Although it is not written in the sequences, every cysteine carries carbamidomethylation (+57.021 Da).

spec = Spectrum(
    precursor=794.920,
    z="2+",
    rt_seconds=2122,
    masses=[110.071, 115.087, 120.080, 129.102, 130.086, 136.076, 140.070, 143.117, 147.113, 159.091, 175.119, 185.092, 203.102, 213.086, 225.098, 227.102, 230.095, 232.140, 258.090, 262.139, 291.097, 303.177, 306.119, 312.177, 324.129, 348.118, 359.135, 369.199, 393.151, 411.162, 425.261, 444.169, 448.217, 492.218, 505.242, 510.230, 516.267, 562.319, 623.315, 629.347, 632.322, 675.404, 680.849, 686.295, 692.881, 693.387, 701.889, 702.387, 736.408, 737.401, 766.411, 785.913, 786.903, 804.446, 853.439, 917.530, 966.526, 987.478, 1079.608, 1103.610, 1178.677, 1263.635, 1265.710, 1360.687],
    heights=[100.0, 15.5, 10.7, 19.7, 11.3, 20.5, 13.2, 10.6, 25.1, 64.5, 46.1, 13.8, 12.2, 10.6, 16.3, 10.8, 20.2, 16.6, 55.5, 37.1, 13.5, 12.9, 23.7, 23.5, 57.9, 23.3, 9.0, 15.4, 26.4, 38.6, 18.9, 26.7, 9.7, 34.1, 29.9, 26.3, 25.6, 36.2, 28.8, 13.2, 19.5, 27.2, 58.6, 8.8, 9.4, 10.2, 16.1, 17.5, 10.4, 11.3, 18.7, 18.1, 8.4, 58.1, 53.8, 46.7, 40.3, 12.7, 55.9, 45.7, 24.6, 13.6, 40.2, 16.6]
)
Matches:
* DAHSVLLSHIFHGR [confident]
Modified residues: none | Theoretical neutral mass: 1587.8270 Da | Share of listed intensity explained: 48% | Taxon: Homo sapiens
Annotated peaks:
110.07,H immonium
324.13,b3
1079.61,y9
853.44,y7
175.12,y1
966.53,y8
1265.71,y11
411.16,b4
492.22,b5-H2O
623.32,b6
393.15,b4-H2O
510.23,b5
516.27,y4
1178.68,y10
306.12,b3-H2O
766.41,y6
785.91,prec-H2O++
702.39,y12++ isotope
232.14,y2
225.10,int HS
701.89,y12++
369.20,y3
629.35,y5
737.40,y13++
120.08,F immonium
693.39,y12-H2O++ isotope
692.88,y12-H2O++
Apparently also in the isolation window: ETPCWIEIHLHR, charge 2, m/z 795.89; its peaks: y2 312.18, y3 425.26, y4 562.32, y5 675.40, y6 804.45, y7 917.53, y8 1103.61, y9 1263.64, y10 1360.69

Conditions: Sample source (organism): Homo sapiens. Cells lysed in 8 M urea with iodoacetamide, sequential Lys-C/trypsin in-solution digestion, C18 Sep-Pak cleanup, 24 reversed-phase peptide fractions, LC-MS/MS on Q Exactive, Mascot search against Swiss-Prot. Experimental condition: run type: fraction series; strain: MHCC97H; material: cells; health: hepatocellular carcinoma; method: Q Exactive, data-dependent LC-MS/MS. Frag. method: HCD.